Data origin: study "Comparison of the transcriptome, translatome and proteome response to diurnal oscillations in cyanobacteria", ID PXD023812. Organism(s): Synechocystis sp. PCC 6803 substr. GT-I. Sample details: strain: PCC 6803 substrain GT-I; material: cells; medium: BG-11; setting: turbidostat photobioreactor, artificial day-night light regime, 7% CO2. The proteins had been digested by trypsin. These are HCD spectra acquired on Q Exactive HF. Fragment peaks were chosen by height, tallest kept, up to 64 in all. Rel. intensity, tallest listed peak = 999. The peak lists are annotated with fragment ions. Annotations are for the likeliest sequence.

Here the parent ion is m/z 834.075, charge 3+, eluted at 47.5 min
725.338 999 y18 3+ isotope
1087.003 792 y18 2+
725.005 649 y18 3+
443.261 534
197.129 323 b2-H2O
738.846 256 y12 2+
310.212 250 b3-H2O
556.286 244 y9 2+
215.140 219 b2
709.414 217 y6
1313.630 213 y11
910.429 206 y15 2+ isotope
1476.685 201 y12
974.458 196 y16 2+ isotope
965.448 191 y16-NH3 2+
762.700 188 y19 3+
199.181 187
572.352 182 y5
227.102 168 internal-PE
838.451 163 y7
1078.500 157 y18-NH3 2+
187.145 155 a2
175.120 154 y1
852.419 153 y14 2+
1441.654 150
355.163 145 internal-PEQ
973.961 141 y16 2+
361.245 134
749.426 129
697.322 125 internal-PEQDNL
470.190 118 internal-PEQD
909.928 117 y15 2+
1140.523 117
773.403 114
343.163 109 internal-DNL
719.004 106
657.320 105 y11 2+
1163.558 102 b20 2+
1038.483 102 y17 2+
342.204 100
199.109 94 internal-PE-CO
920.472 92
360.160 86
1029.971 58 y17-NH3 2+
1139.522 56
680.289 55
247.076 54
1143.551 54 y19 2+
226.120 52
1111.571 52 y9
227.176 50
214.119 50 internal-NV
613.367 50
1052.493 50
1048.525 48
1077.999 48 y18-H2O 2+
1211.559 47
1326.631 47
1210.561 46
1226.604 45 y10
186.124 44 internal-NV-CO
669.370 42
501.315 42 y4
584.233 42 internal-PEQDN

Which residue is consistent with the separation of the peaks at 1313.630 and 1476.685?
The separation is 163.055, consistent with tyrosine (Y) at residue mass 163.063.

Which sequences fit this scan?
LTLPEQDNLYSN[Deamidated]C[Carbamidomethyl]IEHANVLR [almost certain, 99%]